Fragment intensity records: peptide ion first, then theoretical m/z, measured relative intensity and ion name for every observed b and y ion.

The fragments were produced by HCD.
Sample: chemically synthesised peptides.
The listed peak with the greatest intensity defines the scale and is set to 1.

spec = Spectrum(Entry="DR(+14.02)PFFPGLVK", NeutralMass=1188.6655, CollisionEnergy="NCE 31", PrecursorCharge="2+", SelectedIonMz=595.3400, peaks=[(147.113,0.65,"y1"),(246.181,0.49,"y2"),(286.151,0.10,"b2"),(339.174,0.02,"b5 2+"),(359.265,0.05,"y3"),(387.700,0.05,"b6 2+"),(416.211,0.22,"b7 2+"),(416.287,0.02,"y4"),(452.768,0.10,"y8 2+"),(472.753,0.15,"b8 2+"),(513.340,0.22,"y5"),(522.287,0.03,"b9 2+"),(530.272,0.05,"b4"),(537.827,0.96,"y9 2+"),(660.408,0.05,"y6"),(677.341,0.41,"b5"),(807.476,0.02,"y7"),(831.415,0.85,"b7"),(904.529,0.18,"y8"),(944.499,1.00,"b8"),(1043.567,0.49,"b9")])

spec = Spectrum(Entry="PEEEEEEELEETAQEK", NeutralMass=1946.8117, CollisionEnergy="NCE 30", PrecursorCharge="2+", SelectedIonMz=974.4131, peaks=[(147.113,0.11,"y1"),(227.103,1.00,"b2"),(276.155,0.21,"y2"),(356.145,0.88,"b3"),(404.214,0.24,"y3"),(475.251,0.41,"y4"),(485.188,0.64,"b4"),(576.299,0.55,"y5"),(614.230,0.45,"b5"),(705.341,0.45,"y6"),(743.273,0.31,"b6"),(834.384,0.58,"y7"),(872.316,0.28,"b7"),(947.468,0.49,"y8"),(1001.358,0.30,"b8"),(1076.511,0.44,"y9"),(1114.442,0.16,"b9"),(1205.553,0.42,"y10"),(1243.485,0.09,"b10"),(1334.596,0.38,"y11"),(1372.527,0.05,"b11"),(1463.638,0.27,"y12"),(1473.575,0.03,"b12"),(1544.612,0.01,"b13"),(1592.681,0.17,"y13"),(1721.724,0.18,"y14"),(1850.766,0.04,"y15")])

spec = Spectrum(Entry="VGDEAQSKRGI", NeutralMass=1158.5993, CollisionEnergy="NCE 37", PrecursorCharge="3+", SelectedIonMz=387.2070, peaks=[(132.102,0.02,"y1"),(157.097,0.06,"b2"),(189.123,0.02,"y2"),(345.224,0.19,"y3"),(380.227,0.12,"y7 2+"),(444.749,0.05,"y8 2+"),(473.319,0.23,"y4"),(502.262,0.03,"y9 2+"),(530.773,0.04,"y10 2+"),(560.352,1.00,"y5"),(688.410,0.62,"y6"),(759.447,0.55,"y7"),(888.490,0.10,"y8")])

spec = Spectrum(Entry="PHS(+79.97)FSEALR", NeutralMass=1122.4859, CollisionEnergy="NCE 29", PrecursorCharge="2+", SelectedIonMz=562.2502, peaks=[(175.119,0.39,"y1"),(235.119,0.79,"b2"),(359.240,0.07,"y3"),(402.117,0.06,"b3"),(488.283,0.04,"y4"),(513.724,1.00,"y8 2+"),(575.315,0.17,"y5"),(722.383,0.31,"y6"),(889.382,0.36,"y7")])

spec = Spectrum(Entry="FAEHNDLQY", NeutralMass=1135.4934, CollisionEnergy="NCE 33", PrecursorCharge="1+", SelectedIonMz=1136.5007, peaks=[(310.140,0.06,"y2"),(485.214,0.44,"b4"),(599.257,0.37,"b5"),(714.284,1.00,"b6"),(789.353,0.26,"y6"),(827.368,0.59,"b7"),(955.427,0.35,"b8")])

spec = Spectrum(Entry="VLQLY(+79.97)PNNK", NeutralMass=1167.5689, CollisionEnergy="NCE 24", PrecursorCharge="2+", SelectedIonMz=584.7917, peaks=[(147.113,0.03,"y1"),(213.160,0.38,"b2"),(261.156,0.03,"y2"),(341.218,0.39,"b3"),(358.144,0.02,"y5 2+"),(375.199,0.01,"y3"),(414.686,0.02,"y6 2+"),(454.302,0.07,"b4"),(472.251,0.52,"y4"),(478.716,1.00,"y7 2+"),(535.258,0.41,"y8 2+"),(697.332,0.13,"b5"),(715.281,0.40,"y5"),(828.365,0.76,"y6"),(956.424,0.23,"y7"),(1069.508,0.03,"y8")])

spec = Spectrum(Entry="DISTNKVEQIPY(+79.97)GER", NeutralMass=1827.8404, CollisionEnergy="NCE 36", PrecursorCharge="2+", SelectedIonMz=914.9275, peaks=[(175.119,0.16,"y1"),(229.118,0.21,"b2"),(316.150,0.06,"b3"),(361.183,0.06,"y3"),(604.213,0.05,"y4"),(649.811,0.07,"y10 2+"),(659.336,0.03,"b6"),(701.265,1.00,"y5"),(706.832,0.02,"y11 2+"),(758.404,0.12,"b7"),(800.872,0.04,"y13 2+"),(814.349,0.30,"y6"),(857.414,0.02,"y14 2+"),(887.447,0.04,"b8"),(942.408,0.05,"y7"),(1015.505,0.03,"b9"),(1071.451,0.32,"y8"),(1128.589,0.02,"b10"),(1170.519,0.51,"y9"),(1298.614,0.08,"y10"),(1412.657,0.02,"y11")])

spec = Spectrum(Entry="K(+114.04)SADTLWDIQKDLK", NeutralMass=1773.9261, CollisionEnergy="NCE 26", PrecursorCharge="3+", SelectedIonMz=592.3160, peaks=[(147.113,0.14,"y1"),(260.197,0.87,"y2"),(330.177,0.05,"b2"),(372.734,0.12,"y6 2+"),(375.224,0.03,"y3"),(401.214,0.04,"b3"),(430.248,0.06,"y7 2+"),(503.319,0.08,"y4"),(516.241,0.08,"b4"),(523.287,0.23,"y8 2+"),(617.289,0.17,"b5"),(630.353,0.09,"y10 2+"),(631.377,0.14,"y5"),(687.867,0.07,"y11 2+"),(723.385,0.31,"y12 2+"),(730.373,0.51,"b6"),(744.461,0.11,"y6"),(758.376,1.00,"b12 2+"),(766.901,0.33,"y13 2+"),(814.918,0.07,"b13 2+"),(859.488,0.34,"y7"),(916.452,0.05,"b7"),(1031.479,0.16,"b8"),(1045.568,0.23,"y8"),(1144.563,0.05,"b9")])

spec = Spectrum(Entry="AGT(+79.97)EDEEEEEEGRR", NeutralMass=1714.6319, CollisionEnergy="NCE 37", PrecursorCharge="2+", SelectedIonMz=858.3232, peaks=[(129.066,0.03,"b2"),(175.119,0.42,"y1"),(388.242,0.18,"y3"),(452.710,0.13,"y7 2+"),(517.231,0.14,"y8 2+"),(581.752,1.00,"y9 2+"),(639.266,0.31,"y10 2+"),(646.327,0.13,"y5"),(703.787,0.36,"y11 2+"),(775.369,0.13,"y6"),(904.412,0.11,"y7"),(1033.454,0.06,"y8"),(1162.497,0.05,"y9"),(1277.524,0.04,"y10")])